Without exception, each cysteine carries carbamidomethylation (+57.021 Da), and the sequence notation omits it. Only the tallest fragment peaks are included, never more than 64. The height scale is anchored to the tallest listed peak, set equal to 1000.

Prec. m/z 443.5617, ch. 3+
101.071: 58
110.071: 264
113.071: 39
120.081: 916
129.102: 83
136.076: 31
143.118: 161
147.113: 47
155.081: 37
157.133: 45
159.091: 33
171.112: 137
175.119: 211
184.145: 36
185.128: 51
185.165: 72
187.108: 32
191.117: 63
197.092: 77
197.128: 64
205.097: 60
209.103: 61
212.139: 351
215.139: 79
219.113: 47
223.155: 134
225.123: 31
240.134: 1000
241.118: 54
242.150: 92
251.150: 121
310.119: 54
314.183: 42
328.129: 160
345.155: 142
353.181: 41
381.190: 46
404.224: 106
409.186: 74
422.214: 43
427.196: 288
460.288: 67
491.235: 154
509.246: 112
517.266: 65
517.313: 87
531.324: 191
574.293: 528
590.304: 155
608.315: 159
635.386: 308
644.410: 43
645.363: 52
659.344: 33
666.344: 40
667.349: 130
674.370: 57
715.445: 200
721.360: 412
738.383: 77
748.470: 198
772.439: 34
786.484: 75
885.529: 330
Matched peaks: 175.119 y1 +R, 574.293 y6, 721.360 y7 +F, 209.103 b2 +AH, 422.214 b5 +GGV, 509.246 b6 +S, 608.315 b7 +V, 491.235 b6-H2O, 590.304 b7-H2O, 110.071 immonium H, 120.081 immonium F
Best match: AHGGVSVFGGVGER
Confidence: 99%
Mods: none | Formula: C57H89N19O18 | Monoisotopic mass: 1327.6633 Da | Precursor error: -0.0 ppm | Intensity explained: 34% | Bonds covered: 6 of 13 | Precursor neutral mass: 1327.663 Da | Order taken from the database: A1-H2, G3-V5, G9-E13

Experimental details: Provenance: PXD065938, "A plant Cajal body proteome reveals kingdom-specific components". The biological source of the sample is Nicotiana benthamiana. Experimental condition: material: leaf nuclear fractions and isolated Cajal bodies; extract: fluorescence-activated sorted nuclei and particles, crosslink reversed; method: label-free, Orbitrap Exploris 480, top20 HCD; pooled peak list. Digestion was done with trypsin. Note that fragments of known charge are reported as if singly charged.